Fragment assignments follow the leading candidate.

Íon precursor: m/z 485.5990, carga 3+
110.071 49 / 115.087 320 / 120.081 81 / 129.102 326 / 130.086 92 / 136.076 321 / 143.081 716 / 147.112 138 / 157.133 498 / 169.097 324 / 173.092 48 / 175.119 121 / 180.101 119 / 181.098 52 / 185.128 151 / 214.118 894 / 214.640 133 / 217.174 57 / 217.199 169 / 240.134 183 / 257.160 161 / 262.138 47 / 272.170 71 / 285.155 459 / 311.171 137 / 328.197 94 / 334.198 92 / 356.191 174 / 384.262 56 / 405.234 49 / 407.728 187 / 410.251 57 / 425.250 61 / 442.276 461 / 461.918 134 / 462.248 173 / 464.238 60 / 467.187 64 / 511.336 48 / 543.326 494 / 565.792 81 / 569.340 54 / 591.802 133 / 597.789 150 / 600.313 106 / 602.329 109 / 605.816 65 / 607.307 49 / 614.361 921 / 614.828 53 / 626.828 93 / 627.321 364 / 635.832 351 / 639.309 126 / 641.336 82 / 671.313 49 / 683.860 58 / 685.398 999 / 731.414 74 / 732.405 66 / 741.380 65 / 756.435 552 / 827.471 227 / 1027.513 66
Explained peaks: y1 = 175.12; y2 = 272.17; y3++ = 214.64; y7++ = 407.73; y11++ = 600.31; y12++ = 635.83; y13+++ = 461.92; b2 = 185.13; b7 = 641.34; b11 = 1027.51; y11-NH3++ = 591.80; y12-H2O++ = 626.83; y12-NH3++ = 627.32; y13-NH3++ = 683.86; a2 = 157.13; y13+++ isotope = 462.25
Interpretation: ALAGGRDLSADRPR
Est. probability: 0.90
PTMs: none
Calculated mass: 1453.7750 Da
Precursor mass error: +0.1 ppm
Matched intensity: 21%
Cleavages seen: 7 of 13
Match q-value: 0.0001
Source protein: mRNA decay activator protein ZFP36L1 (Zfp36l1, P23950)
Protein positions: 184-197
Precursor neutral mass: 1453.775 Da
Order not fixed by the main ion series: G4-D7, L8-D11

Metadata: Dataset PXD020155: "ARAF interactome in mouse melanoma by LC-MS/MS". Sampled organism(s): Mus musculus. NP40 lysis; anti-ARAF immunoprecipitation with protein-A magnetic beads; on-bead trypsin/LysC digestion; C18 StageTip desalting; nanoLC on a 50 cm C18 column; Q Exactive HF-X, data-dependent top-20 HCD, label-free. The sample: strain: NRAS-mutated mouse melanoma cells; material: cultured melanoma cells; medium: HAM F-12 with 10% fetal bovine serum; extract: anti-ARAF immunoprecipitation, on-bead tryptic digest. Enzyme used for proteolysis: trypsin. Run on Q Exactive HF-X, fragmented with HCD.